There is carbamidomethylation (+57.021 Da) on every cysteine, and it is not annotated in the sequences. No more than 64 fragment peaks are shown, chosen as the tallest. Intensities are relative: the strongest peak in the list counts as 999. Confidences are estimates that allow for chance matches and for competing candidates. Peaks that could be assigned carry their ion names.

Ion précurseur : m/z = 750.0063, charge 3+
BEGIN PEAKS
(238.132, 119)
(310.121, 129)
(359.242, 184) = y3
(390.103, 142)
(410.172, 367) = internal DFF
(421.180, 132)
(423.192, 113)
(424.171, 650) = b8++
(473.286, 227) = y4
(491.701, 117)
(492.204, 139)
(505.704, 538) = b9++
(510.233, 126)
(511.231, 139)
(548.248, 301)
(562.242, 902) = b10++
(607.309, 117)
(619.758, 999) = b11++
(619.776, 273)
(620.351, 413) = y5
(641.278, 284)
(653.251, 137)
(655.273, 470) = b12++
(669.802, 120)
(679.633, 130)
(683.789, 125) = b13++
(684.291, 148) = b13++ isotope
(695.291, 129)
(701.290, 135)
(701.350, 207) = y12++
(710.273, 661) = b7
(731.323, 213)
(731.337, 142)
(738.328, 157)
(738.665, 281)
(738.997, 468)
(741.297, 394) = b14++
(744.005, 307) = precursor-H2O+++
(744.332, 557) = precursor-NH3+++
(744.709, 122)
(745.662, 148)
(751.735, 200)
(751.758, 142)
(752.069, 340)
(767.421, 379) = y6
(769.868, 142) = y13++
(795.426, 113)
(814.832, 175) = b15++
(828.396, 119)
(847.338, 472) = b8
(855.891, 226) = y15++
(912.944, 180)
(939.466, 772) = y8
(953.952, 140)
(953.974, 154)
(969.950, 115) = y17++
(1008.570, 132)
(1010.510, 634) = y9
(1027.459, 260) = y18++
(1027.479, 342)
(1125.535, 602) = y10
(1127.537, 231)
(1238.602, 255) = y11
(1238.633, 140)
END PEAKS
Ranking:
1. GHDDLGDHYLDAGDFFNAIR	99%
Chemical formula: C99H138N28O33
Calculated monoisotopic mass: 2246.9981 Da
Precursor error: -0.5 ppm
Residues whose order the peaks leave open: G1-H2, D4-L5, G6-D7, A18-R20

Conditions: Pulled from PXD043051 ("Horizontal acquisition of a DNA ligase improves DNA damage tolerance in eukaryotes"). The sample was taken from Adineta vaga. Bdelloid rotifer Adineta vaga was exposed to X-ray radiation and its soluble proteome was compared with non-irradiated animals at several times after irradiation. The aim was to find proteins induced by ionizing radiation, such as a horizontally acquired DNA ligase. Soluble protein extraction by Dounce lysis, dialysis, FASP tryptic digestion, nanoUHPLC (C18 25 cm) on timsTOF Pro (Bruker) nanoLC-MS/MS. Sample conditions: material: whole animal soluble protein extract. Proteolysis was carried out with trypsin. The instrument used was timsTOF Pro.